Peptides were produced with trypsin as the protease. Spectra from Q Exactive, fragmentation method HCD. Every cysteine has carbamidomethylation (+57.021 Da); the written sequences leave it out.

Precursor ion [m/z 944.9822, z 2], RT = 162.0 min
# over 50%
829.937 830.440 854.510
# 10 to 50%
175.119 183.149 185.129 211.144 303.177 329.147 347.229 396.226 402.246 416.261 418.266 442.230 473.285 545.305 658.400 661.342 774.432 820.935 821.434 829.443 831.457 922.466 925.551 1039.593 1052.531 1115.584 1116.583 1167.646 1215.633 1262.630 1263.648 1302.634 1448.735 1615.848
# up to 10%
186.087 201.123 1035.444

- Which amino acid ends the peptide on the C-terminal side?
  R (arginine).

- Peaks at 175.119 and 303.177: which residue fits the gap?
  A gap of 128.058 fits glutamine (Q), residue mass 128.059.

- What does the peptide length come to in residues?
  16 residues.

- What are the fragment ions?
  175.119 y1; 303.177 y2; 416.261 y3; 545.305 y4; 854.510 y7; 925.551 y8; 1039.593 y9; 1167.646 y10; 185.129 b2; 1035.444 b9

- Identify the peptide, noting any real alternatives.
  ALFDQM[+15.9949]QNAPVLEIQR
Confidence: firm, 99%

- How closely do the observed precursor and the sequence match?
  The calculated m/z comes out at 944.9829, for an error of -0.8 ppm.